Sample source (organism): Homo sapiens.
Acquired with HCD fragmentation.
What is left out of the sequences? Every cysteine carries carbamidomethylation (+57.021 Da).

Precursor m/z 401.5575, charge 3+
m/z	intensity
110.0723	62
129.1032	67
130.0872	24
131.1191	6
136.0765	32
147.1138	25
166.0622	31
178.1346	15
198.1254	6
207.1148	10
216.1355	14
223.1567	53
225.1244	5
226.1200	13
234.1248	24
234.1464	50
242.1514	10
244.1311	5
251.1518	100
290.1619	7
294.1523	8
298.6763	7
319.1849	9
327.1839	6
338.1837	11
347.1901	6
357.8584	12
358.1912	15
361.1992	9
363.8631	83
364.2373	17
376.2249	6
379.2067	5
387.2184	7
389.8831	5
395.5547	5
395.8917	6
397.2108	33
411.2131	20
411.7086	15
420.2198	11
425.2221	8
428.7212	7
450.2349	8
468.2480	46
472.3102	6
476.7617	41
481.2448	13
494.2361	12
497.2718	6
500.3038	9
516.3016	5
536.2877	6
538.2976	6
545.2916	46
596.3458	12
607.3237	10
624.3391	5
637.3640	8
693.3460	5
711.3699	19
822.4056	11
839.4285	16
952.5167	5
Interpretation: LHIQDKAYSK - 0.99
Chemical formula: C54H87N15O16 | Calculated monoisotopic mass: 1201.6455 Da | Error: +4.3 ppm | Source protein: tRNA wybutosine-synthesizing protein 5 (TYW5, A2RUC4) | Protein's organism: Homo sapiens | Measured neutral mass: 1201.651 Da | Residues whose order the peaks leave open: none
Annotated peaks: 147.1138 (y1) | 234.1464 (y2) | 397.2108 (y3) | 468.2480 (y4) | 596.3458 (y5) | 298.6763 (y5^2+) | 711.3699 (y6) | 839.4285 (y7) | 420.2198 (y7^2+) | 952.5167 (y8) | 476.7617 (y8^2+) | 545.2916 (y9^2+) | 363.8631 (y9^3+) | 251.1518 (b2) | 364.2373 (b3) | 607.3237 (b5) | 129.1032 (y1-H2O) | 130.0872 (y1-NH3) | 216.1355 (y2-H2O) | 450.2349 (y4-H2O) | 290.1619 (y5-NH3^2+) | 822.4056 (y7-NH3) | 411.2131 (y7-H2O^2+) | 411.7086 (y7-NH3^2+) | 536.2877 (y9-H2O^2+) | 223.1567 (a2) | 395.5547 (p-H2O^3+) | 242.1514 (int IQ) | 244.1311 (int DK) | 494.2361 (int HIQD) | 110.0723 (Imm-H) | 136.0765 (Imm-Y) | 395.8917 (p-H2O^3+ M+1)